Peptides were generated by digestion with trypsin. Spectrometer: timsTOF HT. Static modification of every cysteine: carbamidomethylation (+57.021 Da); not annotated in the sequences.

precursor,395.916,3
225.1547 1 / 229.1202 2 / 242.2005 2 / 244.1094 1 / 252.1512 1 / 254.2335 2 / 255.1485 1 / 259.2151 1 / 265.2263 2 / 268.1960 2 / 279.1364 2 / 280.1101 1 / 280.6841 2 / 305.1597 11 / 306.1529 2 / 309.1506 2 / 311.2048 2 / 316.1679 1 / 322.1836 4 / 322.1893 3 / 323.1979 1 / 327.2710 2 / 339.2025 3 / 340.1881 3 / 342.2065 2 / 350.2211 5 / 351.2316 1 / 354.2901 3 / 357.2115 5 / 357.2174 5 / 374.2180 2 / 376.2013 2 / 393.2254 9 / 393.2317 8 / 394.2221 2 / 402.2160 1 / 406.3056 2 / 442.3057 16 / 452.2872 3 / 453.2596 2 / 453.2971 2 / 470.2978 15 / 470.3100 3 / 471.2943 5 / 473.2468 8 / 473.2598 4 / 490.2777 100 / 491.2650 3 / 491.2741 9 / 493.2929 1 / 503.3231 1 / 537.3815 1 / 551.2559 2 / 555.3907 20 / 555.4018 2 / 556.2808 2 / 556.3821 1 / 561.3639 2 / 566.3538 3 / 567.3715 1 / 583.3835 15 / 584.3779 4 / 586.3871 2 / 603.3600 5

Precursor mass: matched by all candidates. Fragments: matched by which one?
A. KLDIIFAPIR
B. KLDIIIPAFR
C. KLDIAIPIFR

B
Matches (b and y ions) = 4 for A, 7 for B and 3 for C.

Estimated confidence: high, 99%
Labelled peaks:
y4 490.2777
a5 555.3907
a4 442.3057
b4 470.2978
b5 583.3835
y2-NH3 305.1597
y3 393.2254
y4-NH3 473.2468
b3 357.2115
y5 603.3600
b4-H2O 452.2872
y2 322.1893
b5-NH3 566.3538
b3-H2O 339.2025
b3-NH3 340.1881
y3-NH3 376.2013
int LD 229.1202
int PAF 316.1679